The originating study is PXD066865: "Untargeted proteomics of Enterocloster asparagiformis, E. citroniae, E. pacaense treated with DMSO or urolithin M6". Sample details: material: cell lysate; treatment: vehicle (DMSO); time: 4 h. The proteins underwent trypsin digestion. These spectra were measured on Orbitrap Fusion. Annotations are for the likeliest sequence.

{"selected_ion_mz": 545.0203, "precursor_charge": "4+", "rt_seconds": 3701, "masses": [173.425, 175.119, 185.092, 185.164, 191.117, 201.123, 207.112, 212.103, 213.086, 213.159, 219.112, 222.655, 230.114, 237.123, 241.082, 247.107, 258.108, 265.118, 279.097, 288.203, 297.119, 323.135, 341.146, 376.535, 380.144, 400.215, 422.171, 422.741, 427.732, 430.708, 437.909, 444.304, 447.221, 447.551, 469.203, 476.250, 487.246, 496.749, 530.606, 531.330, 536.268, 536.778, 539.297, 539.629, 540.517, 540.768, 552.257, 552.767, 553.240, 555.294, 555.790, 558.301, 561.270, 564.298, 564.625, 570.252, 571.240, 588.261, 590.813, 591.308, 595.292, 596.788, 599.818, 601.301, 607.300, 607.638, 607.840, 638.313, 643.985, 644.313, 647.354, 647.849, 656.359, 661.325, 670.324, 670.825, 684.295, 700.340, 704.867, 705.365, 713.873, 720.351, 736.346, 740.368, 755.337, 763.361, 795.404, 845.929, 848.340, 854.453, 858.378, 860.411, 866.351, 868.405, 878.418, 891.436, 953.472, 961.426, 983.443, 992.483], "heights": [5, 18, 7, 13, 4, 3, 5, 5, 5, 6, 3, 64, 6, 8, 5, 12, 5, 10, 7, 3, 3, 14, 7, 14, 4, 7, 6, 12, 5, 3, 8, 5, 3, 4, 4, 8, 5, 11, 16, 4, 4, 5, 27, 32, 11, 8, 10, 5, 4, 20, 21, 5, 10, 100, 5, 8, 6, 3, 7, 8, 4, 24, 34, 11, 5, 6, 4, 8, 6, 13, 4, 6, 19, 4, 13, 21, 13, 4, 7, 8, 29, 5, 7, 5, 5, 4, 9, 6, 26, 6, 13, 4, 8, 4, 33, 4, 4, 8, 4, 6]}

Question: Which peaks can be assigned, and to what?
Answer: 175.119 y1 | 444.304 y3 | 222.655 y3^2 | 422.741 y6^2 | 564.298 y9^2 | 376.535 y9^3 | 599.818 y10^2 | 400.215 y10^3 | 656.359 y11^2 | 437.909 y11^3 | 713.873 y12^2 | 476.250 y12^3 | 795.404 y13^2 | 530.606 y13^3 | 845.929 y14^2 | 607.300 y15^3 | 230.114 b2 | 588.261 b5 | 866.351 b7 | 555.294 y9-H2O^2 | 555.790 y9-NH3^2 | 590.813 y10-H2O^2 | 591.308 y10-NH3^2 | 647.354 y11-H2O^2 | 647.849 y11-NH3^2 | 704.867 y12-H2O^2 | 705.365 y12-NH3^2 | 212.103 b2-H2O | 213.086 b2-NH3 | 341.146 b3-NH3 | 469.203 b4-H2O | 570.252 b5-H2O | 571.240 b5-NH3 | 848.340 b7-H2O | 961.426 b8-H2O | 736.346 b13-H2O^2 | 858.378 b15-H2O^2 | 540.517 precursor-H2O^4 | 540.768 precursor-NH3^4 | 237.123 int TY-CO | 247.107 int TY-H2O | 258.108 int QE | 265.118 int TY | 279.097 int YD | 380.144 int TYD | 684.295 int PADRED | 607.638 y15^3 iso1

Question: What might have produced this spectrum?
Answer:
- QTQETYDLAPADREDIRR (very high, 99%)

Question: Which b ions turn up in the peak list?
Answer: b2, b5 and b7.

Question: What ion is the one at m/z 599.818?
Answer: m/z 599.818 is assigned as y10^2, that is, the last 10 residues (APADREDIRR), charge 2+.